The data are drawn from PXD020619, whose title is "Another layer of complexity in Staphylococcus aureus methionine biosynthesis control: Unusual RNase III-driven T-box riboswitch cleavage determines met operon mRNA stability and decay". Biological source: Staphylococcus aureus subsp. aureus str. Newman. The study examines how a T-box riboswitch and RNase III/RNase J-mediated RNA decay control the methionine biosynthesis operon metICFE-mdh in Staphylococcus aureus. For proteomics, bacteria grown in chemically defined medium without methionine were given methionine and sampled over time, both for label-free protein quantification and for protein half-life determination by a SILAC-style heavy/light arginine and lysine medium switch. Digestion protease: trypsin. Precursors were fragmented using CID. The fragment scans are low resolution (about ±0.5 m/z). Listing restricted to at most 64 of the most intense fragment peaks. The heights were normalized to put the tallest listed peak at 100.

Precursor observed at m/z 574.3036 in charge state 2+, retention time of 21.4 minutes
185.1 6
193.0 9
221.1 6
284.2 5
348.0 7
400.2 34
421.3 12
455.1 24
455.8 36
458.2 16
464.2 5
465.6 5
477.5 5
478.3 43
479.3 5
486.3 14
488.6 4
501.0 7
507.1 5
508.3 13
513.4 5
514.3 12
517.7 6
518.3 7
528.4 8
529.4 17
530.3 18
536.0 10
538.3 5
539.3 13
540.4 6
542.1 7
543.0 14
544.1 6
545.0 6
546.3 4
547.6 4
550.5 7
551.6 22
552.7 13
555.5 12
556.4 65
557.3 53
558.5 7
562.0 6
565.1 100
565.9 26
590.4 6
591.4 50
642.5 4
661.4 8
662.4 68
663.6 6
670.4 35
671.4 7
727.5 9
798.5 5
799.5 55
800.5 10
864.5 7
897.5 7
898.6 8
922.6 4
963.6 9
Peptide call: GYQHAIGHVR(+10) (confidence 99%)
Theoretical neutral mass: 1146.5922 Da; Bonds covered: 8 of 9; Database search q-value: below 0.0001; Protein's organism: Staphylococcus aureus; Precursor neutral mass: 1146.593 Da; Residues whose order the peaks leave open: G1-Y2
Peak assignments: 185.1: y1+, 193.0: a2+, 221.1: b2+, 284.2: y2+, 400.2: y7++, 421.3: y3+, 458.2: a4+, 478.3: y4+, 479.3: y4+ iso1, 486.3: b4+, 539.3: b5-H2O+, 565.1: parent-H2O++, 591.4: y5+, 662.4: y6+, 663.6: y6+ iso1, 670.4: b6+, 671.4: b6+ iso1, 727.5: b7+, 799.5: y7+, 800.5: y7+ iso1, 864.5: b8+, 963.6: b9+